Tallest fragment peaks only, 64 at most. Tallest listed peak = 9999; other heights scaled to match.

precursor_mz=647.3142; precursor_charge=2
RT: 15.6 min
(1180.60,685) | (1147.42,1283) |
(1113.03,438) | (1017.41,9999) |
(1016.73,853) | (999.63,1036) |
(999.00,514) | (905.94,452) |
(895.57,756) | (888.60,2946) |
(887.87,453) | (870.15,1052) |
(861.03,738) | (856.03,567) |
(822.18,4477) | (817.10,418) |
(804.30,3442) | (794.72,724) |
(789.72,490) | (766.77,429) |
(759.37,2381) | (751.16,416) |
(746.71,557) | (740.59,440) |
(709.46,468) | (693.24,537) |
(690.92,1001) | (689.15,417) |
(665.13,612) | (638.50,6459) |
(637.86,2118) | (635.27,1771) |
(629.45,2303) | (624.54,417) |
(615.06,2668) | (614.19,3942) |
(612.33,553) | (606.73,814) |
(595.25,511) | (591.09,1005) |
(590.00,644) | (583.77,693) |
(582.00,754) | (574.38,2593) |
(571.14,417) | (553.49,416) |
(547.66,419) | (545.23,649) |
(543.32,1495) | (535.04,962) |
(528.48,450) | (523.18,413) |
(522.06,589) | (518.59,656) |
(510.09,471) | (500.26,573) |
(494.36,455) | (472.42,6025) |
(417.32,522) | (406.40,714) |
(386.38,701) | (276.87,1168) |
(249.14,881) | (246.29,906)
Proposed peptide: IYEEDTAPEVK [99%]
PTMs: none
Calculated monoisotopic mass: 1292.6136 Da
Precursor mass error: +0.2 ppm
Bonds covered: 8 of 10
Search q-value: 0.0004
Precursor neutral mass: 1292.614 Da
Stretches of unproven order: D5-T6, P8-E9
Explained peaks:
m/z 246.29: y2
m/z 249.14: a2
m/z 276.87: b2
m/z 472.42: y4
m/z 535.04: b4
m/z 543.32: y5
m/z 591.09: y10++
m/z 638.50: precursor-H2O++
m/z 751.16: b6
m/z 759.37: y7
m/z 804.30: b7-H2O
m/z 822.18: b7
m/z 888.60: y8
m/z 1017.41: y9
m/z 1147.42: b10
m/z 1180.60: y10

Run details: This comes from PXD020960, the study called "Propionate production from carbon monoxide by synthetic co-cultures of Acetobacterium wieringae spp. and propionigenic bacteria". Organisms in this study: Acetobacterium wieringae and Anaerotignum neopropionicum DSM 3847. Sample details: strain: Acetobacterium wieringae strain JM + Anaerotignum neopropionicum DSM 3847; material: cell pellet; treatment: carbon monoxide with 20 mM acetate; medium: basal medium with 1 mM formate, 0.1 g/L yeast extract, 20 mM acetate, CO/N2/CO2 (50:30:20) headspace; time: day 4; extract: SDS lysate, in-gel trypsin digest; fraction: gel slice 2. Proteins were digested with trypsin. Instrument used: LTQ Orbitrap. Fragmentation used: CID. The fragment scans are low resolution (about ±0.5 m/z).